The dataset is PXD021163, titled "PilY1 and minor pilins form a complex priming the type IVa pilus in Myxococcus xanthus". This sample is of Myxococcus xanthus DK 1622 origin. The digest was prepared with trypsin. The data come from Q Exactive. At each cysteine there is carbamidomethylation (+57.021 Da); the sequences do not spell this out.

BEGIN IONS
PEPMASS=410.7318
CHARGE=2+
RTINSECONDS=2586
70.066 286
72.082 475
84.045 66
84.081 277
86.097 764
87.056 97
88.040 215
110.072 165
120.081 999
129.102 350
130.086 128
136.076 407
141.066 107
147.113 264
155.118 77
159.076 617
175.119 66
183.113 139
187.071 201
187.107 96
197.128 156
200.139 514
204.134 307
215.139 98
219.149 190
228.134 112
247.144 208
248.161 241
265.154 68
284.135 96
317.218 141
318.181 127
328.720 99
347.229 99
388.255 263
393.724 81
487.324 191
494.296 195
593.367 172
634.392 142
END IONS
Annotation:
72.082 → Imm-V
84.081 → Imm-K-NH3
86.097 → Imm-L/I
88.040 → a1
120.081 → Imm-F
129.102 → y1-H2O
130.086 → y1-NH3
147.113 → y1
159.076 → a2
187.071 → b2
187.107 → y2-NH3
204.134 → y2
219.149 → internal FV-CO
247.144 → internal FV
317.218 → y3
318.181 → internal AFV
388.255 → y4
487.324 → y5
634.392 → y6
Hits:
1. DAFVALGK [very strong]
Chemical formula: C38H61N9O11; Theoretical neutral mass: 819.4491 Da; Error: -0.0 ppm; Backbone bonds with an ion: 6 of 7; Protein's organism: Myxococcus xanthus